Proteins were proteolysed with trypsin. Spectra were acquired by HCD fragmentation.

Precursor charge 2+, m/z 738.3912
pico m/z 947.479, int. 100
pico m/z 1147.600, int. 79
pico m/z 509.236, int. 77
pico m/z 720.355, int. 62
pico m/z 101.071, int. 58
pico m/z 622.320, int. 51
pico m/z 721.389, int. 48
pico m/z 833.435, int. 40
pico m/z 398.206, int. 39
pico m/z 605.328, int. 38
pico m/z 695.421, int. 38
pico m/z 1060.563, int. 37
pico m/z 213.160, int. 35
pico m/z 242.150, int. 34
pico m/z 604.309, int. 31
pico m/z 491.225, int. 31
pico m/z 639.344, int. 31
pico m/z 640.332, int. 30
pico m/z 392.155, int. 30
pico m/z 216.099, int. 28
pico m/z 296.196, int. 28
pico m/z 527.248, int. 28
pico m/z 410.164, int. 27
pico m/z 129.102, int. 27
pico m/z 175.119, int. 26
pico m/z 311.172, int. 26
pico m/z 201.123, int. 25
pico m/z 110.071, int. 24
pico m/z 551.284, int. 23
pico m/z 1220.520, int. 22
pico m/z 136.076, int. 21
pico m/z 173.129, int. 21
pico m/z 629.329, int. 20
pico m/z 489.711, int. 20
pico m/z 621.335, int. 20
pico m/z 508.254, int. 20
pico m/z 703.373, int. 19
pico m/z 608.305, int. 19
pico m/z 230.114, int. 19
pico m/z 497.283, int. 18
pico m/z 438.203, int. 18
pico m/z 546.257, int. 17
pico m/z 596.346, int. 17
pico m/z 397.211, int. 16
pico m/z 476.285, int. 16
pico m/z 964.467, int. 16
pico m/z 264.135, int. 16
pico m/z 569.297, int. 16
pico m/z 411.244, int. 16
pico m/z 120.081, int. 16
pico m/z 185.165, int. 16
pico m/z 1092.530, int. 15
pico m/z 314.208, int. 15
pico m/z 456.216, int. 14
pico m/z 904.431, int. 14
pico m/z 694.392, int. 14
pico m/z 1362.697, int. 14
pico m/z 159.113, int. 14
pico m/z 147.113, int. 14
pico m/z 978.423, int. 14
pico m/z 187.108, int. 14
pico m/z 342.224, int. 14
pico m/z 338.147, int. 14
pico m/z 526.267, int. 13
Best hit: ISQSLNLDETTVR
Confidence: almost certain, 99%
Modifications: none | Elemental formula: C61H106N18O24 | Mass error: +3.5 ppm | Backbone bonds with an ion: 10 of 12 | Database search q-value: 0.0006 | Measured neutral mass: 1474.768 Da | Order taken from the database: T10-V12
Annotation: y8 947.479 | y10 1147.600 | y6 720.355 | immonium Q 101.071 | y7 833.435 | b4-H2O 398.206 | y5 605.328 | y9 1060.563 | y1 175.119 | b3-H2O 311.172 | b2 201.123 | a2 173.129 | y11-H2O++ 629.329 | y4 476.285 | y12 1362.697